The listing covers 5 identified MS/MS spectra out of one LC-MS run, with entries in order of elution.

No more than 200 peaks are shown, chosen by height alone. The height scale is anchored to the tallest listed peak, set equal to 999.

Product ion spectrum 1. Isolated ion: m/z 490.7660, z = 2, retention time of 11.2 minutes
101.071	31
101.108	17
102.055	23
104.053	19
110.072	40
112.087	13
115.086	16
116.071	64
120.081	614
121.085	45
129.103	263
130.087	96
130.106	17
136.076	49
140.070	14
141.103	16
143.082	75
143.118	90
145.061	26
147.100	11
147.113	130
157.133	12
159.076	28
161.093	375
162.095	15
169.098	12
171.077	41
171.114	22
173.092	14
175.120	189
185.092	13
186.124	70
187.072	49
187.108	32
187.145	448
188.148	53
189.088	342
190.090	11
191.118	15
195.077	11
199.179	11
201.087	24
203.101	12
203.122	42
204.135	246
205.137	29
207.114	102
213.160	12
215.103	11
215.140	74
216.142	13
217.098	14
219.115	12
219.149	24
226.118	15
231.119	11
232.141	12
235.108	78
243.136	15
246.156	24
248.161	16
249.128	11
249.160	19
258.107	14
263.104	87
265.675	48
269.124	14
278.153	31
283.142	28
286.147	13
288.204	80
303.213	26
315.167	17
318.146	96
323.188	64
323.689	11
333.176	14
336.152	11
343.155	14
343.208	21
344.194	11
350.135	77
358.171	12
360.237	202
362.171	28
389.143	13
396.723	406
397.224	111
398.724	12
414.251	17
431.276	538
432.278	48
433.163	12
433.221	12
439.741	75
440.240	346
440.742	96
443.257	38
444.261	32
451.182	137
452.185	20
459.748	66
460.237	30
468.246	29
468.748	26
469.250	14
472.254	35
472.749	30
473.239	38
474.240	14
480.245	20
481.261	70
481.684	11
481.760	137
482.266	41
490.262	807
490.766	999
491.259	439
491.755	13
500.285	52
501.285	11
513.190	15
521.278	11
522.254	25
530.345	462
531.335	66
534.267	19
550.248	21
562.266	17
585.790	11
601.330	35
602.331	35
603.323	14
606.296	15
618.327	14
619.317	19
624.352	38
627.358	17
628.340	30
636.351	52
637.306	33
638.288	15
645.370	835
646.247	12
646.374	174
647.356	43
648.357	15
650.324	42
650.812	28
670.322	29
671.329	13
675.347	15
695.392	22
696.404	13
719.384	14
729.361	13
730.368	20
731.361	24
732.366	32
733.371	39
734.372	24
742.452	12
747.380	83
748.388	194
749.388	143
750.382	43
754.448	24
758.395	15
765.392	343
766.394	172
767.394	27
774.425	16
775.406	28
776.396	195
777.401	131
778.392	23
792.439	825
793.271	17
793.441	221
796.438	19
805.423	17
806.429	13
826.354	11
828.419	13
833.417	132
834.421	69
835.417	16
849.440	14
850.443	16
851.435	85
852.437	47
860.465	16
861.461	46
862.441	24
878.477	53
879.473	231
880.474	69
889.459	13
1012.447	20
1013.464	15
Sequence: TSFDVAGKR
Confidence in the match: 99%
Competing matches: none found
Modified residues: none; Precursor error: +8.9 ppm; Bonds covered: 8 of 8; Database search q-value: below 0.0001; Neutral mass: 979.517 Da
Ions assigned: 101.108 (immonium K), 112.087 (immonium R-NH3), 120.081 (immonium F), 121.085 (immonium F M+1), 143.118 (int VA-CO), 161.093 (a2), 162.095 (a2 M+1), 171.077 (b2-H2O), 171.114 (int VA), 175.120 (y1), 186.124 (int GK), 187.108 (int DV-CO), 189.088 (b2), 190.090 (b2 M+1), 207.114 (int SF-CO), 215.103 (int DV), 217.098 (int SF-H2O), 235.108 (int SF), 263.104 (int FD), 265.675 (y5++), 303.213 (y2), 318.146 (b3-H2O), 323.188 (y6++), 323.689 (y6++ M+1), 343.208 (y3-NH3), 350.135 (int SFD), 360.237 (y3), 362.171 (int FDV), 396.723 (y7++), 397.224 (y7++ M+1), 414.251 (y4-NH3), 431.276 (y4), 432.278 (y4 M+1), 440.240 (y8++), 440.742 (y8++ M+1), 451.182 (b4), 452.185 (b4 M+1), 481.760 (p-H2O++), 482.266 (p-H2O++ M+1), 490.766 (p++), 530.345 (y5), 550.248 (b5), 627.358 (y6-H2O), 628.340 (y6-NH3), 645.370 (y6), 646.374 (y6 M+1), 774.425 (y7-H2O), 775.406 (y7-NH3), 792.439 (y7), 793.441 (y7 M+1), 861.461 (y8-H2O), 862.441 (y8-NH3), 879.473 (y8), 880.474 (y8 M+1)

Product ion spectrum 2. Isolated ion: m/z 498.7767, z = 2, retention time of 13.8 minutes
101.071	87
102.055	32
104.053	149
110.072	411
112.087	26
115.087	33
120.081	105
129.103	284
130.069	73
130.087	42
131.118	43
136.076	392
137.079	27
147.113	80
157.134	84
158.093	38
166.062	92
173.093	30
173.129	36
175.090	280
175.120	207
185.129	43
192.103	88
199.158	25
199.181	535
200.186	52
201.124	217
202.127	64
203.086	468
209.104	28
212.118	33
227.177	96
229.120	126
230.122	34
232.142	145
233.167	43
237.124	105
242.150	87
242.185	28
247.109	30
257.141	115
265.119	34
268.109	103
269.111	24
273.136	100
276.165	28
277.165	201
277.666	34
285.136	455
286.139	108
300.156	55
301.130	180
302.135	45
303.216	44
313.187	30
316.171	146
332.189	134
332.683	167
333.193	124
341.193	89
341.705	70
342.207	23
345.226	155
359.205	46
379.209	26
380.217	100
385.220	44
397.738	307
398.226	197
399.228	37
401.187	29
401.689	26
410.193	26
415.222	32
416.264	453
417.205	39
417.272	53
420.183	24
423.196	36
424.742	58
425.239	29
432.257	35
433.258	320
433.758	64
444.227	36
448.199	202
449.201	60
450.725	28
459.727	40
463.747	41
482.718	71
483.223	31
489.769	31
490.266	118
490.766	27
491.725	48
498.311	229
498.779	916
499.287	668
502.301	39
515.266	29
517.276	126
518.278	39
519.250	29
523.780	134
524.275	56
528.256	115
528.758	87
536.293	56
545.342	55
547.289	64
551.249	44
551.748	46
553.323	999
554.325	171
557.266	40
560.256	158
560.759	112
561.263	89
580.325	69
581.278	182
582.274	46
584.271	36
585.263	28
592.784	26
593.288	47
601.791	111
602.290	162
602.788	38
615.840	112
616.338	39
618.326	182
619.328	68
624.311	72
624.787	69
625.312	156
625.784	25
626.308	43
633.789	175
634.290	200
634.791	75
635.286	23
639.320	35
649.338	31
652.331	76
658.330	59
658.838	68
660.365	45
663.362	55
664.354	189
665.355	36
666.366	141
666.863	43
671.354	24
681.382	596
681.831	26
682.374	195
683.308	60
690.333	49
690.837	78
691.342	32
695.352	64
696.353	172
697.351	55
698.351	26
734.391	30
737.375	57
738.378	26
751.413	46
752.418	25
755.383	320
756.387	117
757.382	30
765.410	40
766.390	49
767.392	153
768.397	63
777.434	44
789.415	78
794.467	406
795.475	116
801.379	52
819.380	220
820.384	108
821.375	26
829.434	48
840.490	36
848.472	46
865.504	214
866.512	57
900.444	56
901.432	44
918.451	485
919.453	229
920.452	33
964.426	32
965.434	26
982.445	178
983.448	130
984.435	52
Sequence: MALQHAIGR
Confidence in the match: 99%
Competing matches: none found
Modified residues: none; Precursor error: +5.4 ppm; Bonds covered: 8 of 8; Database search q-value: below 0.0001; Neutral mass: 995.539 Da
Ions assigned: 101.071 (immonium Q), 104.053 (immonium M), 110.072 (immonium H), 112.087 (immonium R-NH3), 157.134 (int AL-CO), 158.093 (y1-NH3), 175.090 (a2), 175.120 (y1), 185.129 (int AL), 203.086 (b2), 209.104 (int HA), 232.142 (y2), 242.150 (int LQ), 277.165 (y5++), 277.666 (y5++ M+1), 313.187 (int ALQ), 316.171 (b3), 332.683 (y6-NH3++), 341.193 (y6++), 345.226 (y3), 379.209 (int LQH), 397.738 (y7++), 416.264 (y4), 424.742 (y8-NH3++), 433.258 (y8++), 433.758 (y8++ M+1), 444.227 (b4), 489.769 (p-H2O++), 490.266 (p-NH3++), 490.766 (p-NH3++ M+1), 498.779 (p++), 536.293 (y5-NH3), 553.323 (y5), 554.325 (y5 M+1), 652.331 (b6), 664.354 (y6-NH3), 665.355 (y6-NH3 M+1), 681.382 (y6), 765.410 (b7), 777.434 (y7-NH3), 794.467 (y7), 795.475 (y7 M+1), 848.472 (y8-NH3), 865.504 (y8), 866.512 (y8 M+1)
Apparently also in the isolation window: YTALKEELDEKR (3+, m/z 498.93): 265.119 (b2), 303.216 (y2), 432.257 (y3), 547.289 (y4), 789.415 (y6), 918.451 (y7)

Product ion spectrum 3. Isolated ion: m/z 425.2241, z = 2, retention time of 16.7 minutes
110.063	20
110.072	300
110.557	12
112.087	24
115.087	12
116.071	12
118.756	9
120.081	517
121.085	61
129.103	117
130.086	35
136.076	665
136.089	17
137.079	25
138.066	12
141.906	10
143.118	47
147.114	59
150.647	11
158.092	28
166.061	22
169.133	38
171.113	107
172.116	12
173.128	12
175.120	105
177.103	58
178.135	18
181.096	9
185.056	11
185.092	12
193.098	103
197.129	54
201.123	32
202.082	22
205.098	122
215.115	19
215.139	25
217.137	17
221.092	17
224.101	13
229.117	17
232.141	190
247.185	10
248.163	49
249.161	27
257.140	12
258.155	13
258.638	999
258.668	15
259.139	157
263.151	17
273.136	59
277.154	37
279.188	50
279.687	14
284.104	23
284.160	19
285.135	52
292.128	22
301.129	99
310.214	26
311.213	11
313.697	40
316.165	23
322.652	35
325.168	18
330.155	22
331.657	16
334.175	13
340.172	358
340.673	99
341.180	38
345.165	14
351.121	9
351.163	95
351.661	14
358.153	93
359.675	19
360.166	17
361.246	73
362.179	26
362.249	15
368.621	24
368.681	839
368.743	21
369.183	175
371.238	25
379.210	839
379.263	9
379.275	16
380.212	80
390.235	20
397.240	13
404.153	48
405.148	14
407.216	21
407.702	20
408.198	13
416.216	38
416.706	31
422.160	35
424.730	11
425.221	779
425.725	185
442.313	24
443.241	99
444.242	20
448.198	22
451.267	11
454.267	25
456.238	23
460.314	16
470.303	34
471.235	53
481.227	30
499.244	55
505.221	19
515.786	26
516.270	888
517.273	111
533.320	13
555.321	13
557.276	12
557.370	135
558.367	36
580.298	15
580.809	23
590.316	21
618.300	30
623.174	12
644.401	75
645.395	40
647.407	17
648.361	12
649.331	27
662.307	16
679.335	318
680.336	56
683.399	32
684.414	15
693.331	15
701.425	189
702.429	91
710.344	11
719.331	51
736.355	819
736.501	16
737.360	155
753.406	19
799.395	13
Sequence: LGYHFGR
Confidence in the match: 99%
Competing matches: none found
Modified residues: none; Precursor error: +5.1 ppm; Bonds covered: 6 of 6; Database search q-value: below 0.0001; Neutral mass: 848.434 Da
Ions assigned: 110.072 (immonium H), 112.087 (immonium R-NH3), 120.081 (immonium F), 121.085 (immonium F M+1), 136.076 (immonium Y), 137.079 (immonium Y M+1), 143.118 (a2), 158.092 (y1-NH3), 171.113 (b2), 172.116 (b2 M+1), 175.120 (y1), 177.103 (int FG-CO), 193.098 (int GY-CO), 205.098 (int FG), 215.115 (y2-NH3), 221.092 (int GY), 232.141 (y2), 257.140 (int HF-CO), 258.638 (y4++), 259.139 (y4++ M+1), 273.136 (int YH-CO), 285.135 (int HF), 301.129 (int YH), 316.165 (b3-H2O), 331.657 (y5-NH3++), 334.175 (b3), 340.172 (y5++), 340.673 (y5++ M+1), 358.153 (int GYH), 360.166 (y6-NH3++), 362.179 (y3-NH3), 368.681 (y6++), 369.183 (y6++ M+1), 379.210 (y3), 380.212 (y3 M+1), 416.216 (p-H2O++), 416.706 (p-NH3++), 425.221 (p++), 425.725 (p++ M+1), 443.241 (a4), 444.242 (a4 M+1), 448.198 (int YHF), 471.235 (b4), 499.244 (y4-NH3), 505.221 (int GYHF), 516.270 (y4), 517.273 (y4 M+1), 618.300 (b5), 662.307 (y5-NH3), 679.335 (y5), 680.336 (y5 M+1), 719.331 (y6-NH3), 736.355 (y6), 737.360 (y6 M+1)

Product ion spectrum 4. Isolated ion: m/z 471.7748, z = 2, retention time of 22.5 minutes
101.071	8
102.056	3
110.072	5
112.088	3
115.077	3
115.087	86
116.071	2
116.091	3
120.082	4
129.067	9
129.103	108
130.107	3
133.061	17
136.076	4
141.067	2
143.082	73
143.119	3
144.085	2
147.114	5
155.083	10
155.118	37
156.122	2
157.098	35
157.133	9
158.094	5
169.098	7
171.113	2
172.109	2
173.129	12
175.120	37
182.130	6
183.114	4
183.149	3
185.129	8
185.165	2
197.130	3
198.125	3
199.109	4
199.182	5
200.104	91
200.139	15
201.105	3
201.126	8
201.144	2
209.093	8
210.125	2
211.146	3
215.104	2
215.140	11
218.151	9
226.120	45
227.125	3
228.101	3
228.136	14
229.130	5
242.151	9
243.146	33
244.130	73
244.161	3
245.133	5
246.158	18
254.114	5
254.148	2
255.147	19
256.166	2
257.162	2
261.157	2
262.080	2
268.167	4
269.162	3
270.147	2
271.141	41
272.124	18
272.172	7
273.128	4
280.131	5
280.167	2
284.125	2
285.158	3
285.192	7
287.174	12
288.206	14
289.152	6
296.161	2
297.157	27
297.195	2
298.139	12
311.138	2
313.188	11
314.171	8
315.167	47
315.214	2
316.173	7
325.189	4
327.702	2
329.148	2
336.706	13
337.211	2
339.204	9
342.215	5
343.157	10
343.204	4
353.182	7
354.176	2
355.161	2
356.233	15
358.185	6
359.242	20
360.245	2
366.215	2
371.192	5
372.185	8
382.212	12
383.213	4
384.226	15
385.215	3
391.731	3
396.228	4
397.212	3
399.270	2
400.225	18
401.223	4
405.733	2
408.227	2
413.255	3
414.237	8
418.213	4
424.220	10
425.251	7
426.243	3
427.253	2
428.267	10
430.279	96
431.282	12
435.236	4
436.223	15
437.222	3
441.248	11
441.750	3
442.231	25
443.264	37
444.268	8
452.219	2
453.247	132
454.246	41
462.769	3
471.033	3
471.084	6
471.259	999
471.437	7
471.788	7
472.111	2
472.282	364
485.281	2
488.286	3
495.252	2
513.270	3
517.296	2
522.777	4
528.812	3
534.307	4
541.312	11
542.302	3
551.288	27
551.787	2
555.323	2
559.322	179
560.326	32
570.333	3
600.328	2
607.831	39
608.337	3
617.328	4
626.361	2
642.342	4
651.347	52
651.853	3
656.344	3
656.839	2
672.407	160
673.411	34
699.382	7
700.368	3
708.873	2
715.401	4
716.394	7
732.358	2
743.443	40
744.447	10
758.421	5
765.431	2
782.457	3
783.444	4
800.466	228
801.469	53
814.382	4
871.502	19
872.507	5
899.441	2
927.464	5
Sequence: AAGALEALAR
Confidence in the match: 99%
Competing matches: none found
Modified residues: none; Precursor error: +6.0 ppm; Bonds covered: 9 of 9; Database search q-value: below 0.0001; Neutral mass: 941.535 Da
Ions assigned: 101.071 (int AG-CO), 102.056 (immonium E), 112.088 (immonium R-NH3), 115.087 (a2), 116.091 (a2 M+1), 129.067 (int AG), 143.082 (b2), 144.085 (b2 M+1), 157.133 (int AL-CO), 158.094 (y1-NH3), 172.109 (a3), 175.120 (y1), 185.129 (int AL), 200.104 (b3), 201.105 (b3 M+1), 229.130 (y2-NH3), 242.151 (int GAL), 243.146 (a4), 246.158 (y2), 256.166 (int ALA), 271.141 (b4), 280.167 (y5++), 296.161 (int ALE-H2O), 313.188 (int AGAL), 314.171 (int ALE), 327.702 (y6-H2O++), 336.706 (y6++), 337.211 (y6++ M+1), 342.215 (y3-NH3), 356.233 (a5), 359.242 (y3), 360.245 (y3 M+1), 366.215 (b5-H2O), 371.192 (int GALE), 384.226 (b5), 391.731 (y8-H2O++), 413.255 (y4-NH3), 427.253 (y9-H2O++), 430.279 (y4), 431.282 (y4 M+1), 462.769 (p-H2O++), 513.270 (b6), 541.312 (y5-H2O), 559.322 (y5), 560.326 (y5 M+1), 672.407 (y6), 673.411 (y6 M+1), 743.443 (y7), 744.447 (y7 M+1), 782.457 (y8-H2O), 783.444 (y8-NH3), 800.466 (y8), 801.469 (y8 M+1), 871.502 (y9), 872.507 (y9 M+1)

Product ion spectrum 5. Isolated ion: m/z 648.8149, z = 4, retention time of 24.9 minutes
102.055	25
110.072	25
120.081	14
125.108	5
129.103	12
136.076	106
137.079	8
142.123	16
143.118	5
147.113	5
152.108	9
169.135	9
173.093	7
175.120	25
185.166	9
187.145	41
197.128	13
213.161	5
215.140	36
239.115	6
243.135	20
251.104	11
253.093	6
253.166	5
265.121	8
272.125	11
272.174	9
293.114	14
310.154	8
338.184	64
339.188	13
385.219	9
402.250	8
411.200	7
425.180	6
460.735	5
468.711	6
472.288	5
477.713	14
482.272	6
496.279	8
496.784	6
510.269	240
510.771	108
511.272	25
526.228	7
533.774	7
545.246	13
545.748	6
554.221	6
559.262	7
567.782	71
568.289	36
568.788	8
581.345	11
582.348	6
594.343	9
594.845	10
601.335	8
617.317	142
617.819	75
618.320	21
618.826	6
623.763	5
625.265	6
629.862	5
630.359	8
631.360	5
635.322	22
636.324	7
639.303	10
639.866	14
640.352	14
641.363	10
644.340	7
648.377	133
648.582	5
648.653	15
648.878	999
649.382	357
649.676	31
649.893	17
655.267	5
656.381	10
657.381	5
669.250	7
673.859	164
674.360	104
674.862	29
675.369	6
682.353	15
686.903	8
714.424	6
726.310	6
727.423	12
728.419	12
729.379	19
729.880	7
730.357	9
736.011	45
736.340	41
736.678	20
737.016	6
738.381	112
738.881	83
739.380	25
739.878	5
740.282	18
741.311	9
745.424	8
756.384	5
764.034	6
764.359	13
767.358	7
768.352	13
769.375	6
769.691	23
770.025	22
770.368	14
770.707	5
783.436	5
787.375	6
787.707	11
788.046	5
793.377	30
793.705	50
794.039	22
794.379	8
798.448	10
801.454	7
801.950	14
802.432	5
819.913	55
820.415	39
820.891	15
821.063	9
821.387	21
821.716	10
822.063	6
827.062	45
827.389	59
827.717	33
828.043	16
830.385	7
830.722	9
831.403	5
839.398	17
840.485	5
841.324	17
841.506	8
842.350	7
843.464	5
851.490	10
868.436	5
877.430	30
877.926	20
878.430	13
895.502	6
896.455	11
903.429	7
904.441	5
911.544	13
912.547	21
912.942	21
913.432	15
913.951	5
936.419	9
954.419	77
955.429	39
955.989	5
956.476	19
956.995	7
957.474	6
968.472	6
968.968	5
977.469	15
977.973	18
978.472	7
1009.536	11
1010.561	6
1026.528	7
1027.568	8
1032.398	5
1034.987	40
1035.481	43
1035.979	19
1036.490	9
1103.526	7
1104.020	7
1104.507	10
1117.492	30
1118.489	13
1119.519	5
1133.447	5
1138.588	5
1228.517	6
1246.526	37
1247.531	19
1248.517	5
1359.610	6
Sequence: LTATHDEADYEIVDVREPAEYR
Confidence in the match: 99%
Competing matches: none found
Modified residues: none; Precursor error: +6.4 ppm; Bonds covered: 19 of 21; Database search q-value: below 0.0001; Neutral mass: 2591.230 Da
Ions assigned: 102.055 (immonium E), 110.072 (immonium H), 136.076 (immonium Y), 137.079 (immonium Y M+1), 173.093 (int TA), 175.120 (y1), 185.166 (int IV-CO), 187.145 (a2), 197.128 (b2-H2O), 213.161 (int IV), 215.140 (b2), 239.115 (int TH), 243.135 (int EI), 253.093 (int HD), 265.121 (int YE-CO), 293.114 (int YE), 310.154 (int ATH), 338.184 (y2), 339.188 (y2 M+1), 385.219 (int VRE), 411.200 (int TATH), 425.180 (int ATHD), 460.735 (y7++), 468.711 (b9-H2O++), 477.713 (b9++), 482.272 (int VREP), 510.269 (y8++), 510.771 (y8++ M+1), 511.272 (y8++ M+2), 567.782 (y9++), 568.289 (y9++ M+1), 568.788 (y9++ M+2), 617.317 (y10++), 617.819 (y10++ M+1), 618.320 (y10++ M+2), 618.826 (y10++ M+3), 623.763 (b11++), 635.322 (y5), 636.324 (y5 M+1), 673.859 (y11++), 674.360 (y11++ M+1), 674.862 (y11++ M+2), 675.369 (y11++ M+3), 729.379 (y12-H2O++), 729.880 (y12-H2O++ M+1), 736.011 (y18+++), 736.340 (y18+++ M+1), 736.678 (y18+++ M+2), 737.016 (y18+++ M+3), 738.381 (y12++), 738.881 (y12++ M+1), 739.380 (y12++ M+2), 739.878 (y12++ M+3), 764.359 (y6), 768.352 (b7), 769.691 (y19+++), 770.025 (y19+++ M+1), 793.377 (y20+++), 793.705 (y20+++ M+1), 794.039 (y20+++ M+2), 794.379 (y20+++ M+3), 819.913 (y13++), 820.415 (y13++ M+1), 821.387 (b8-H2O), 827.062 (y21+++), 839.398 (b8), 877.430 (y14++), 877.926 (y14++ M+1), 878.430 (y14++ M+2), 903.429 (y7-NH3), 912.942 (y15++), 936.419 (b9-H2O), 954.419 (b9), 955.429 (b9 M+1), 968.472 (y16-H2O++), 968.968 (y16-H2O++ M+1), 977.469 (y16++), 977.973 (y16++ M+1), 978.472 (y16++ M+2), 1034.987 (y17++), 1035.481 (y17++ M+1), 1035.979 (y17++ M+2), 1117.492 (b10), 1118.489 (b10 M+1), 1119.519 (b20-NH3++), 1228.517 (b11-H2O), 1246.526 (b11), 1247.531 (b11 M+1), 1359.610 (b12)

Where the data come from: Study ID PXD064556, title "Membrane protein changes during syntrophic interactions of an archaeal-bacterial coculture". The study covers Nitratidesulfovibrio vulgaris str. Hildenborough and Methanococcus maripaludis S2. Recorded for this sample: material: whole cells; medium: CCMA medium, anaerobic, 37 °C; time: stationary phase. The digest was prepared with trypsin. The peptide ions were fragmented by HCD; the mass spectrometer was Orbitrap Exploris 480.